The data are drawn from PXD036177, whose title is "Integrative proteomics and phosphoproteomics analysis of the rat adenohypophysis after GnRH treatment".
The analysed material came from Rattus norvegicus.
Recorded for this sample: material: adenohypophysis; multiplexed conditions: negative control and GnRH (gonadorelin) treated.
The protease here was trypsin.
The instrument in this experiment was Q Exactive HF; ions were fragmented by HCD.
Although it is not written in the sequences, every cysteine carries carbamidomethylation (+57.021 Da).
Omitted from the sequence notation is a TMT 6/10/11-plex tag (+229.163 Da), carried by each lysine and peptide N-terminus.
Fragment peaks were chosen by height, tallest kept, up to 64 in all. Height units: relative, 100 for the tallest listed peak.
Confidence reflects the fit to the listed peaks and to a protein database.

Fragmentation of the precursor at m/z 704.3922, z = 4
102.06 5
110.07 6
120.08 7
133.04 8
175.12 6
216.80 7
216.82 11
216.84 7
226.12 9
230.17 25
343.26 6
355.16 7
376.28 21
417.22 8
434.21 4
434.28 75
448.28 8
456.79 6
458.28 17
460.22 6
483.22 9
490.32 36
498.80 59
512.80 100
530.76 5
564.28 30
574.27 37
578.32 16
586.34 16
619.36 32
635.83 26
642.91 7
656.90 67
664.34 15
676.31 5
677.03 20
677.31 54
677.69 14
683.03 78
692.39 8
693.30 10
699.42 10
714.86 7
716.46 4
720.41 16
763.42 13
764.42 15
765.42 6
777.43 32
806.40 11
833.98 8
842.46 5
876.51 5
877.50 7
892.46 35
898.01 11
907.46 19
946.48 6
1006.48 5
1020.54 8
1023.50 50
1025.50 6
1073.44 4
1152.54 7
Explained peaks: {"175.12": "y1", "564.28": "y4", "806.40": "y6", "907.46": "y7", "1020.54": "y8", "343.26": "b1", "842.46": "b5", "656.90": "b7++", "833.98": "b10++", "898.01": "b11++", "102.06": "immonium E", "230.17": "whole tag"}
Candidate: LQQENLKPQEQLTLEPYER
Estimated probability: 90%
Modified residues: only the fixed ones
Elemental formula: C119[13C]8H206N30[15N]2O39
Calculated mass: 2813.5329 Da
Bonds covered: 9 of 18
Protein: RCG32973 (Fbll1, A6HDI9)
Location: 288-306
Measured neutral mass: 2813.540 Da
Stretches of unproven order: Q2-N5, L6-K7, P8-E10, L14-E15, P16-E18